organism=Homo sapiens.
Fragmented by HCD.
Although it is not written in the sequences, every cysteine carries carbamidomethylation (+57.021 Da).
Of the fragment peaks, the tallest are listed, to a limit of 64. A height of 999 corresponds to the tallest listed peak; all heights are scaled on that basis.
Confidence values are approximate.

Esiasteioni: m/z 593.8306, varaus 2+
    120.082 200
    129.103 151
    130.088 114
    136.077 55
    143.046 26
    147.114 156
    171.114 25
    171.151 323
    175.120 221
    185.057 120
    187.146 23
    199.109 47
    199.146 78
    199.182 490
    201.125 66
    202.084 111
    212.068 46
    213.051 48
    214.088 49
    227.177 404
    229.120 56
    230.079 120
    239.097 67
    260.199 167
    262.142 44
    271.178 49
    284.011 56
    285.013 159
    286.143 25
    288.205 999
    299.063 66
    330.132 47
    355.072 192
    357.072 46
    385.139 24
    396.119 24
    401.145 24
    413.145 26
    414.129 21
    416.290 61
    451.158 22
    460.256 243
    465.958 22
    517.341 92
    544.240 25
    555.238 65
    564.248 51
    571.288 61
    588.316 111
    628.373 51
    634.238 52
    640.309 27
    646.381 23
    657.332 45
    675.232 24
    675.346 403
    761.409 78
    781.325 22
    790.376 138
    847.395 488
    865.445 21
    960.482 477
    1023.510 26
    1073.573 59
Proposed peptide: ILLGDSQGDLR
Match confidence: firm, 99%
Other candidates: none
Formula: C50H87N15O18; Precursor error: +9.5 ppm; Matched intensity: 57%; Backbone bonds with an ion: 9 of 10; Neutral mass: 1185.647 Da
Labelled peaks:
288.21: y2
199.18: a2
847.40: y8
960.48: y9
227.18: b2
675.35: y6
460.26: y4
175.12: y1
790.38: y7
588.32: y5
201.13: int. DL-CO
571.29: y5-NH3
1073.57: y10
229.12: int. DL
271.18: y2-NH3
657.33: y6-H2O
171.11: int. LG
286.14: int. LGD